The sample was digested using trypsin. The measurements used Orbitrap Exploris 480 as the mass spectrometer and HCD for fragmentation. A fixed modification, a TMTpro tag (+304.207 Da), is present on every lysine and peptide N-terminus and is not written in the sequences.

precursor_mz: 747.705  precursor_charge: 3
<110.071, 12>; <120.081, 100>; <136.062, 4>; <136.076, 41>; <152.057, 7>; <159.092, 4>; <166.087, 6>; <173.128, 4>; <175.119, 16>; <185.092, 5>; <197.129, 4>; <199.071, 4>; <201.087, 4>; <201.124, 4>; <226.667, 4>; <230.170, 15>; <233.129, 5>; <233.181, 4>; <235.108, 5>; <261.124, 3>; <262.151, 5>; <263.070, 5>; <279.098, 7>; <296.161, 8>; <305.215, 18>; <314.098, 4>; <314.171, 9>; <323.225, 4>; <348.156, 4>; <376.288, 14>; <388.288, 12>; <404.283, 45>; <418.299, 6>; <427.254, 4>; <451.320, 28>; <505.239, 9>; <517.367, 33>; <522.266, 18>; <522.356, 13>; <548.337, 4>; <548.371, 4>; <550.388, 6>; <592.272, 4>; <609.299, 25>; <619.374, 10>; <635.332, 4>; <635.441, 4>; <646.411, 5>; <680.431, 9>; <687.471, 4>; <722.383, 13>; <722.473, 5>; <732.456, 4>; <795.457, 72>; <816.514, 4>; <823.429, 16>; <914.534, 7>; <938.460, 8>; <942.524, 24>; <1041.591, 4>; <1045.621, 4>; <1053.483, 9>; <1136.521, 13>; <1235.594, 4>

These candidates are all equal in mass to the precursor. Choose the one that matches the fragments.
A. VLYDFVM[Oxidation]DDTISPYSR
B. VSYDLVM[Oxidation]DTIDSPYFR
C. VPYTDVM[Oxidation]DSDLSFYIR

A; VLYDFVM[Oxidation]DDTISPYSR.

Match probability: 99%
Peak identities:
175.119	y1 +R
262.151	y2 +S
522.266	y4 +PY
609.299	y5 +S
722.383	y6 +I
823.429	y7 +T
938.460	y8 +D
1053.483	y9 +D
404.283	b1 +V
517.367	b2 +L
680.431	b3 +Y
795.457	b4 +D
942.524	b5 +F
1041.591	b6 +V
505.239	y4-NH3
592.272	y5-NH3
1136.521	y10-CH4SO
1235.594	y11-CH4SO
376.288	a1
914.534	a5
173.128	int(IS-CO)
185.092	int(SP)
201.124	int(IS)
233.129	int(PY-CO)
261.124	int(PY)
263.070	int(M[Oxidation]D)
279.098	int(YD)
348.156	int(SPY)
120.081	immonium F
136.076	immonium Y
305.215	intact tag